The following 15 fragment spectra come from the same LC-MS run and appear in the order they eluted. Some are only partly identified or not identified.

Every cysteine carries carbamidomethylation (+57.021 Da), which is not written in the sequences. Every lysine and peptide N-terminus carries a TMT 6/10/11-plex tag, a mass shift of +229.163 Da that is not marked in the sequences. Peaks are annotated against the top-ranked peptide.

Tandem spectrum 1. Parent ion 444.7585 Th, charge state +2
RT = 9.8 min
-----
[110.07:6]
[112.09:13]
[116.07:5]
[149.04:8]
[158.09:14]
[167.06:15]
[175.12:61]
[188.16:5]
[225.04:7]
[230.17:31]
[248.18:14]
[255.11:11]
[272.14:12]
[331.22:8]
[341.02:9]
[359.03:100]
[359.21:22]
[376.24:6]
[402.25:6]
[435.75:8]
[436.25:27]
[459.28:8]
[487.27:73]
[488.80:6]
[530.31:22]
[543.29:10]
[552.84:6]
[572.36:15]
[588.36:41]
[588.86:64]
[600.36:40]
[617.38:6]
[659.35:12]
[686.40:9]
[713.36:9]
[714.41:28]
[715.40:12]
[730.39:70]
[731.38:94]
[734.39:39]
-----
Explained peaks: -
Likeliest peptide: unknown

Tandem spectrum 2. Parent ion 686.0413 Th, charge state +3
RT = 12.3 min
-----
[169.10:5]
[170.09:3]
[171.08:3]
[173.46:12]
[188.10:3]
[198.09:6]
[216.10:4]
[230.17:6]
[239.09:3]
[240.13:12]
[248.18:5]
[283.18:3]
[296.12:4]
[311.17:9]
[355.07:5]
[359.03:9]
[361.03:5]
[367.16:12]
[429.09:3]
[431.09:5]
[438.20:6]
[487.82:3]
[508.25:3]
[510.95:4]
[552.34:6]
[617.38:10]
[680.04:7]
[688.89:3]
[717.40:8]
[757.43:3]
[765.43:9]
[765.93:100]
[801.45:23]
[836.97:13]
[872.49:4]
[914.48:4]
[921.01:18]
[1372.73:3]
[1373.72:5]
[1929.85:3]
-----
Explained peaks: -
Likeliest peptide: unassigned

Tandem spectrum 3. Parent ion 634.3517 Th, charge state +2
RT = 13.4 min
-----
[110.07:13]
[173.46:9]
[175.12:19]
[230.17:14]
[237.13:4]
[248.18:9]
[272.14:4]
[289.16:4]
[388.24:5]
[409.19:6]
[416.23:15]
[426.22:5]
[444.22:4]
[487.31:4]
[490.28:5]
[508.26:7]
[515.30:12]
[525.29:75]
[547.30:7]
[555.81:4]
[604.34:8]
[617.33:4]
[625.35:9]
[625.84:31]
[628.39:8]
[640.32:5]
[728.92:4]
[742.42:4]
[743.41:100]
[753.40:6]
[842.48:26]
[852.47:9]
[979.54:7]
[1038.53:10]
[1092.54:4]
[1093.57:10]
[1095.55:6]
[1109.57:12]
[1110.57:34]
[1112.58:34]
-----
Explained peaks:
mz,ion
110.07,immonium H
175.12,y1
230.17,cleaved tag
237.13,int(VH)
272.14,y2-NH3
289.16,y2
388.24,a2
409.19,y3-NH3
416.23,b2
426.22,y3
487.31,a3
490.28,b7++
508.26,y4-NH3
515.30,b3
525.29,y4
547.30,b8++
625.35,prec-H2O++
625.84,prec-NH3++
628.39,b4
640.32,y5
743.41,b5
753.40,y6
842.48,b6
852.47,y7
979.54,b7
1093.57,b8
Likeliest peptide: GEVIDVHNR
Chance of being right: 0.99

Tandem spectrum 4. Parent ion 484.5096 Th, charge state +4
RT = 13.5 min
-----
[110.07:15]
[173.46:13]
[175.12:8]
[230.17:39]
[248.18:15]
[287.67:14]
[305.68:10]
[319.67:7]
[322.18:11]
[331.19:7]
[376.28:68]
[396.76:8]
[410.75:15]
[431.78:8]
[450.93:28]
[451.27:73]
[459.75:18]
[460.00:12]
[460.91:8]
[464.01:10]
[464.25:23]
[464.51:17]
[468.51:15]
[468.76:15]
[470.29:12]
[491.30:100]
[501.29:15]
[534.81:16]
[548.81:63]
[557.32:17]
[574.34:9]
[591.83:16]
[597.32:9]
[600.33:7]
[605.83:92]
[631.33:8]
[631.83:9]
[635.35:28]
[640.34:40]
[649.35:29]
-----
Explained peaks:
mz,ion
110.07,immonium H
230.17,cleaved tag
287.67,y3-CH4SO++
305.68,b3++
319.67,y3++
376.28,y1
410.75,b5++
468.51,prec-CH4SO++++
468.76,prec-CH4SO++++ isotope
491.30,y2
548.81,b7++
574.34,y3-CH4SO
597.32,b8-NH3++
605.83,b8++
640.34,b9-H2O++
649.35,b9++
Likeliest peptide: SHRPIFENSM[+15.9949]DK
Chance of being right: 0.99
Taxon: Homo sapiens

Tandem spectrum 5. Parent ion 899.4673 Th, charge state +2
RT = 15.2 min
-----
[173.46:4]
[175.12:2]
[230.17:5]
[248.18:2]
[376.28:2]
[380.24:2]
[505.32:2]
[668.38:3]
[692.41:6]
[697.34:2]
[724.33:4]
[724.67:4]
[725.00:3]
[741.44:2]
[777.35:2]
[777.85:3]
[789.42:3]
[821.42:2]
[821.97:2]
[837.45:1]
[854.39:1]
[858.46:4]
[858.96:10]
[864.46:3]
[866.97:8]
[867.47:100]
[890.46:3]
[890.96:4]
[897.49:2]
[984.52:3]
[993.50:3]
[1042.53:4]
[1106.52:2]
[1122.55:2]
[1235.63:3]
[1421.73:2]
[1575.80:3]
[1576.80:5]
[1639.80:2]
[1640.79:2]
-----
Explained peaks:
mz,ion
175.12,y1
230.17,cleaved tag
692.41,y3
741.44,b5-CH4SO
789.42,y4-H2O
864.46,y5
867.47,prec-CH4SO++
890.46,prec-H2O++
890.96,prec-NH3++
993.50,y6
1042.53,b8-CH4SO
1106.52,b8
1122.55,y7
1235.63,y8
1421.73,y10
Likeliest peptide: M[+15.9949]SVIEEGDCKR
Chance of being right: 0.90
Taxon: Homo sapiens

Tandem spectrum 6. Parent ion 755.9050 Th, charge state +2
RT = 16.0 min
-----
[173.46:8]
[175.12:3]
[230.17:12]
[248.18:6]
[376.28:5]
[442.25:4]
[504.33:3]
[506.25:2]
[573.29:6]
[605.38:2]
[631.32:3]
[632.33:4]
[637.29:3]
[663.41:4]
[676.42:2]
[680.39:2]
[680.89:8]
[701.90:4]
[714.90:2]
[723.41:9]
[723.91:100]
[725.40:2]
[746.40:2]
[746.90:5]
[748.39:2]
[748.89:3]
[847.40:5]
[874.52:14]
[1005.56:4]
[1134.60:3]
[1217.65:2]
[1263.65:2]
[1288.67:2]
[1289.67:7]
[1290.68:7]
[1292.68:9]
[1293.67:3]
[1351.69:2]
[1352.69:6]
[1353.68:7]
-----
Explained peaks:
mz,ion
230.17,cleaved tag
376.28,y1
442.25,b2-CH4SO
504.33,y2
506.25,b2
573.29,b3-CH4SO
605.38,y3
637.29,b3
676.42,y4
723.91,prec-CH4SO++
746.90,prec-H2O++
874.52,y6
1005.56,y7
1134.60,y8
Likeliest peptide: M[+15.9949]EMPTATQK
Chance of being right: 0.99
Taxon: Homo sapiens

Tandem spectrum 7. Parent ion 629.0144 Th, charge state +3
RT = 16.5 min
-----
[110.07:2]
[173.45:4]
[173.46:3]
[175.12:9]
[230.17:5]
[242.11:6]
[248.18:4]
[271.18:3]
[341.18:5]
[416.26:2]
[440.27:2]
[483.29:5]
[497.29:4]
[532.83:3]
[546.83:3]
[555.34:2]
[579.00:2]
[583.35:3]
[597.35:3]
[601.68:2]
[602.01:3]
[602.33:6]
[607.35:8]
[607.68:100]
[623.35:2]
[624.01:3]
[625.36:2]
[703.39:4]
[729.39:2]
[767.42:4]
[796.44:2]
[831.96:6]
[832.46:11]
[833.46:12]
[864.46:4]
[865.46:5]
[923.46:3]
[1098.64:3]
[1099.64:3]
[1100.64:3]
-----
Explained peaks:
mz,ion
175.12,y1
230.17,cleaved tag
271.18,y2-NH3
416.26,y3
440.27,b3++
497.29,b4++
546.83,b5++
597.35,b6++
607.68,prec-CH4SO+++
729.39,y6-CH4SO
Likeliest peptide: YKENVTM[+15.9949]EQLR
Chance of being right: 0.90
Taxon: Homo sapiens

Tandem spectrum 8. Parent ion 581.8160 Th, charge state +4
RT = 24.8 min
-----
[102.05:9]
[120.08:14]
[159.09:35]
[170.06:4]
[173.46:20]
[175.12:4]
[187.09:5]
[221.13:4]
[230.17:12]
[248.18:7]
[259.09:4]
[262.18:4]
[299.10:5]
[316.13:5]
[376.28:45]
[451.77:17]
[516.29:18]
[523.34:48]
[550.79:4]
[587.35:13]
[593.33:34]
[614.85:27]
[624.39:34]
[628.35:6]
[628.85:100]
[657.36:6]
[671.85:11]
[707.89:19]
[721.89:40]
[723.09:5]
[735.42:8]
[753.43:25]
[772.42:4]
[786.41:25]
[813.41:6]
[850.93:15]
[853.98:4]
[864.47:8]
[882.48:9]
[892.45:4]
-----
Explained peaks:
mz,ion
102.05,immonium E
120.08,immonium F
159.09,immonium W
230.17,cleaved tag
259.09,int(EE)
262.18,y2++
316.13,int(WE)
376.28,y1
451.77,b4++
516.29,b5++
523.34,y2
593.33,b7++
624.39,y3
628.85,b8++
721.89,b9++
735.42,y4-H2O
753.43,y4
786.41,b10++
850.93,b11++
864.47,y5-H2O
882.48,y5
892.45,b12-H2O++
Likeliest peptide: AEKDEPGAWEETFK
Chance of being right: 0.99
Taxon: Homo sapiens

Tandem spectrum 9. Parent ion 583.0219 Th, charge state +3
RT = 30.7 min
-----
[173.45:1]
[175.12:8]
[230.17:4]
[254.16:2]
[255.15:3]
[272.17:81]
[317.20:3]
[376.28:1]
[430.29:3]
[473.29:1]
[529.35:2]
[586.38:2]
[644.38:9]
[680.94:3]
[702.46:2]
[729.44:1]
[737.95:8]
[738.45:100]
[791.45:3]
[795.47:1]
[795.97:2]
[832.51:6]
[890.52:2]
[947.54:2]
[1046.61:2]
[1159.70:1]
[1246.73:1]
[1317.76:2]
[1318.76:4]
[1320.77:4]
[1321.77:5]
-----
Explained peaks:
mz,ion
175.12,y1
230.17,cleaved tag
254.16,y2-H2O
255.15,y2-NH3
272.17,y2
317.20,b1
430.29,b2
473.29,int(KD)
529.35,b3
586.38,int(LKD)
644.38,b4
680.94,b8++
729.44,b9-H2O++
738.45,b9++
791.45,b5
890.52,b6
1317.76,y9
Likeliest peptide: SIVDFVLKDPR
Chance of being right: 0.99
Taxon: Homo sapiens

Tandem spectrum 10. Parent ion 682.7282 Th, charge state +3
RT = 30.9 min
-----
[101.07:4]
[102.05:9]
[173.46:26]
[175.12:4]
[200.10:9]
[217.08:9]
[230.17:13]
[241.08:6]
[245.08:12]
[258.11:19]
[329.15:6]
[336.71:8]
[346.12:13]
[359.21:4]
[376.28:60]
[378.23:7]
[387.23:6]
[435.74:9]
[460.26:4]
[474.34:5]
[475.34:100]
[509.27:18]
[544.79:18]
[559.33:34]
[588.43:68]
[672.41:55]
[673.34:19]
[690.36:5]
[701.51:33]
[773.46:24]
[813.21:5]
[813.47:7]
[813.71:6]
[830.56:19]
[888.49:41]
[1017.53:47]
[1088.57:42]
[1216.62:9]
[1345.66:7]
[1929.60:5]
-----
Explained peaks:
mz,ion
101.07,immonium Q
102.05,immonium E
200.10,int(AQ)
217.08,int(TD)
230.17,cleaved tag
245.08,int(DE)
258.11,int(QE)
329.15,int(EAQ)
346.12,int(TDE)
359.21,b1
376.28,y1
460.26,b2
475.34,y2
559.33,b3
588.43,y3
672.41,b4
701.51,y4
773.46,b5
830.56,y5
888.49,b6
1017.53,b7
1088.57,b8
1216.62,b9
1345.66,b10
Likeliest peptide: ETVITDEAQELIVK
Chance of being right: 0.99
Taxon: Homo sapiens

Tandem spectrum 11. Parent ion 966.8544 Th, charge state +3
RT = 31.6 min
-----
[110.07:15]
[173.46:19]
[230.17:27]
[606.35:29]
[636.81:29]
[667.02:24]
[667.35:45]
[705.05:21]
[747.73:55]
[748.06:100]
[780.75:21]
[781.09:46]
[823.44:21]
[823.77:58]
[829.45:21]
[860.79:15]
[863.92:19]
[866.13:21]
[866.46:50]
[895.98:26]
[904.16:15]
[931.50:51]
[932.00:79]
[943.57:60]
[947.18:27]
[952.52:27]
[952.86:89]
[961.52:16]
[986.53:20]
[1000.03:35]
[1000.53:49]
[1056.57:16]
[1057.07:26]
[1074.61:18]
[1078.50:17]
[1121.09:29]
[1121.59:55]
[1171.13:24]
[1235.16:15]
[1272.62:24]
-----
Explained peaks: -
Likeliest peptide: unassigned

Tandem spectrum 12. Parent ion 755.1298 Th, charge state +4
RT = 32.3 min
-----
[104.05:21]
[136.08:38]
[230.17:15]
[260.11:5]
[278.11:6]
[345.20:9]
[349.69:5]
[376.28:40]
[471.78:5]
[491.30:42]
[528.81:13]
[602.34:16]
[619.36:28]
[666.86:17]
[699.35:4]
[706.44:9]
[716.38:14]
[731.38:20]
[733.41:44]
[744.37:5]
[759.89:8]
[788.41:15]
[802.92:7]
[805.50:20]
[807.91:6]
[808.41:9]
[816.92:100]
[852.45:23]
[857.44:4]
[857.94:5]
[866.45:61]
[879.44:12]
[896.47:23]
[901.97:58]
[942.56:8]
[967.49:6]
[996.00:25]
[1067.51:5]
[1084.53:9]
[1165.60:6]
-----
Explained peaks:
mz,ion
104.05,immonium M
136.08,immonium Y
230.17,cleaved tag
260.11,int(AMG)
278.11,int(YN)
376.28,y1
471.78,b6++
491.30,y2
528.81,b7++
602.34,b8++
619.36,y3
666.86,b9++
706.44,b4
716.38,y4-NH3
731.38,b10++
733.41,y4
759.89,b11++
788.41,b12++
805.50,b5
807.91,b13-H2O++
808.41,b13-NH3++
816.92,b13++
857.44,b14-H2O++
857.94,b14-NH3++
866.45,b14++
879.44,y5-NH3
896.47,y5
901.97,b15++
942.56,b6
967.49,b16++
996.00,b17++
1067.51,y7-NH3
1084.53,y7
Likeliest peptide: VTYLVHNFEEGGGVAMGMYNQDK
Chance of being right: 0.99
Taxon: Homo sapiens

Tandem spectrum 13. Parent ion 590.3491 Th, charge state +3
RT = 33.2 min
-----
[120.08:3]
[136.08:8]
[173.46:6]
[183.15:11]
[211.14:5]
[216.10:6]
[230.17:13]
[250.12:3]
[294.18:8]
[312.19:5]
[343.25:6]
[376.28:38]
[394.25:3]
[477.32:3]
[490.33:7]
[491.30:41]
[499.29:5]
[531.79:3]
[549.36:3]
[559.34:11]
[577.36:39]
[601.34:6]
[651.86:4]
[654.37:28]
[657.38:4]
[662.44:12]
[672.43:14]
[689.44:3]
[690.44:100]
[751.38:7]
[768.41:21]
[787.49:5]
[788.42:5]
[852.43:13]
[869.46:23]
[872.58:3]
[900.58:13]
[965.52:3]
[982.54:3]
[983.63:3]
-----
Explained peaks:
mz,ion
120.08,immonium F
136.08,immonium Y
183.15,int(LP-CO)
211.14,int(LP)
216.10,int(TN)
230.17,cleaved tag
294.18,int(PIT-H2O)
312.19,int(PIT)
343.25,b1
376.28,y1
490.33,b2
491.30,y2
531.79,y7-NH3++
549.36,a3
559.34,b3-H2O
577.36,b3
654.37,y3
662.44,a4
672.43,b4-H2O
690.44,b4
751.38,y4-NH3
768.41,y4
787.49,b5
852.43,y5-NH3
869.46,y5
872.58,a6
900.58,b6
965.52,y6-NH3
982.54,y6
Likeliest peptide: IFSLPITNYDK
Chance of being right: 0.99
Taxon: Homo sapiens

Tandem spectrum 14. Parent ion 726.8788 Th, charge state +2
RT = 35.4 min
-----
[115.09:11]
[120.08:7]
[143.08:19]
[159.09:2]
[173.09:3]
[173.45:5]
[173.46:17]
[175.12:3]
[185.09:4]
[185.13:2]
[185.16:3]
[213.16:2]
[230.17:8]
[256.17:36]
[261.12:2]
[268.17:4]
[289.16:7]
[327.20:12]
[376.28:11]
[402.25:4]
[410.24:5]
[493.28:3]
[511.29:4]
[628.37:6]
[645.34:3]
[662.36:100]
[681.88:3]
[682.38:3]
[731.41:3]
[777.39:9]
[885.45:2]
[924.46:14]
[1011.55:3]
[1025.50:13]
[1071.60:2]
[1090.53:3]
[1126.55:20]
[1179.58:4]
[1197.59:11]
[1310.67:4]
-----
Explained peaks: -
Likeliest peptide: not identified

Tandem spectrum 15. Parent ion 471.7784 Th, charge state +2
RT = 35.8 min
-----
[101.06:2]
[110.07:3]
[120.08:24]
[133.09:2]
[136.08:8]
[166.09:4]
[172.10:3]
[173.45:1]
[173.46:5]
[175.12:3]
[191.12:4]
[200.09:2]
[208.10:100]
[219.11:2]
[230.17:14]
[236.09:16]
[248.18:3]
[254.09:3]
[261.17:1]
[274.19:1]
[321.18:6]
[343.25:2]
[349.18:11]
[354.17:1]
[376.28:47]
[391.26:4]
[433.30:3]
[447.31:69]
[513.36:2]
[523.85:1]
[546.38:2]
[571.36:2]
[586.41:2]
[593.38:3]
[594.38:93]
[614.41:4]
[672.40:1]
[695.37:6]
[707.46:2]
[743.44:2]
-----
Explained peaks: -
Likeliest peptide: no peptide assigned

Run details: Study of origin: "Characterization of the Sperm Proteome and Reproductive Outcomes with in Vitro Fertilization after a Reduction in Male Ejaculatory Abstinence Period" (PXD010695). Species: Homo sapiens. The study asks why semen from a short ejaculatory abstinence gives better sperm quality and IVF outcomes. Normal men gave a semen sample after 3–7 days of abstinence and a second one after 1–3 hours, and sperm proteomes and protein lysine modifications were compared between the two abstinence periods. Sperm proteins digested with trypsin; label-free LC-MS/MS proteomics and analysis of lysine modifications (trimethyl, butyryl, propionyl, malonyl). Experimental condition: material: sperm from semen; clinical group: normal. The enzyme used for digestion was trypsin. MS/MS on Orbitrap Fusion, fragmentation by HCD.